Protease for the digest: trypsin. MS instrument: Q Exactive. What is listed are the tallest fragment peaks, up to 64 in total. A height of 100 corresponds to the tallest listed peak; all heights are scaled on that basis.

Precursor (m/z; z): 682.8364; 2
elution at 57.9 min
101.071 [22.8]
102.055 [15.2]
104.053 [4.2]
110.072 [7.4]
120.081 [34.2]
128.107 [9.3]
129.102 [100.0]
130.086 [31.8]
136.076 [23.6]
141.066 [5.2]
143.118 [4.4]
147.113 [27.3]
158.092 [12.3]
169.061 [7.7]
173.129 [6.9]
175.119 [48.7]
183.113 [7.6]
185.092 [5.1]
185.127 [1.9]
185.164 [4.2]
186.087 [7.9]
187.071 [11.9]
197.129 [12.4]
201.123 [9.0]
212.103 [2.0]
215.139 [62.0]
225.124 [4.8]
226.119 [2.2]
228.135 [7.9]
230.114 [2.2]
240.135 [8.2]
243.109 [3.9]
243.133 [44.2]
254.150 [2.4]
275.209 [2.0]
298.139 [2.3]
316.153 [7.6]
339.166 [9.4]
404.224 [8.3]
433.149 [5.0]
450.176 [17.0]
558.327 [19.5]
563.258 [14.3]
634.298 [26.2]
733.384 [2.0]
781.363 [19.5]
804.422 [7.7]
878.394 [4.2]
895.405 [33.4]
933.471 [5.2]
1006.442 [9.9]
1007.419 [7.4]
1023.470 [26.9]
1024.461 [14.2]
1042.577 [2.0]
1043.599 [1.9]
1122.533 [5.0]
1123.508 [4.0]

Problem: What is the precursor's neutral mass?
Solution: The calculation (m/z − 1.00728) × 2 returns 1363.658 Da.

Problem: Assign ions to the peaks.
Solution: 175.119 [y1 +R], 450.176 [y3 +C(+57.02)D], 563.258 [y4 +I], 634.298 [y5 +A], 781.363 [y6 +F], 895.405 [y7 +N], 1023.470 [y8 +Q], 1122.533 [y9 +V], 243.133 [b2 +EL], 158.092 [y1-NH3], 433.149 [y3-NH3], 1006.442 [y8-NH3], 225.124 [b2-H2O], 102.055 [a1], 215.139 [a2], 185.127 [int(AI)], 228.135 [int(VQ)], 243.109 [int(QN)], 101.071 [Q immonium], 120.081 [F immonium]

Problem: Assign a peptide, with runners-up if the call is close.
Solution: ELVQNFAIC(+57.02)DR (99%)

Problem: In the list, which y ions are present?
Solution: y1, y3, y4, y5, y6, y7, y8 and y9.

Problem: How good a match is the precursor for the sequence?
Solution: Calculated m/z: 682.8350; error: +2.1 ppm.

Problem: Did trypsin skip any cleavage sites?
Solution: No, none.